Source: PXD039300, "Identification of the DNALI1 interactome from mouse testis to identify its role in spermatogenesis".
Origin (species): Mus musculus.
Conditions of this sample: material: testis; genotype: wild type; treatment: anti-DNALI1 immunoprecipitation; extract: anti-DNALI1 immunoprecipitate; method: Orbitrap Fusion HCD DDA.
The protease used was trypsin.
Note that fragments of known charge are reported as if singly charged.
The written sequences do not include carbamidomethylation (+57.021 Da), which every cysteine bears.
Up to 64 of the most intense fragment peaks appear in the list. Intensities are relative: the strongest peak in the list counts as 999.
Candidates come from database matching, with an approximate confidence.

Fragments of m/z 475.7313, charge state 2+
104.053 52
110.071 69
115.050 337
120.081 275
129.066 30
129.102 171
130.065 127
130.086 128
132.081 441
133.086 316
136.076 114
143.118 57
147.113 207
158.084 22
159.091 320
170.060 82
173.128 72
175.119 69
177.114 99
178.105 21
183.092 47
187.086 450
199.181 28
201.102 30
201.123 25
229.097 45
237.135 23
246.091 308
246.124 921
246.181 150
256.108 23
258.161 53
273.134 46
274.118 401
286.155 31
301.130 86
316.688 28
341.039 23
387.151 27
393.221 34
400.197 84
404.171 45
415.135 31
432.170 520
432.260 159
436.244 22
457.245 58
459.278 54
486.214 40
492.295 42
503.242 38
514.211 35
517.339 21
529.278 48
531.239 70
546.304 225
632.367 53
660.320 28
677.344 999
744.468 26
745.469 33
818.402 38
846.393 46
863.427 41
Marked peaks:
147.113 → y1
246.181 → y2
432.260 → y3
546.304 → y4
677.344 → y5
863.427 → y6
274.118 → b2
129.102 → y1-H2O
130.086 → y1-NH3
529.278 → y4-NH3
660.320 → y5-NH3
846.393 → y6-NH3
256.108 → b2-H2O
387.151 → b3-H2O
246.124 → a2
246.091 → int. MN
258.161 → int. WV-CO
273.134 → int. NW-CO
286.155 → int. WV
301.130 → int. NW
400.197 → int. NWV
432.170 → int. WMN
531.239 → int. MNWV
104.053 → immonium M
159.091 → immonium W
Proposed peptides:
#1 SWMNWVK (very high, 99%)
Precursor error: +0.0 ppm | Bond coverage: 6 of 6 | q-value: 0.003 | Order not shown by the fragments: none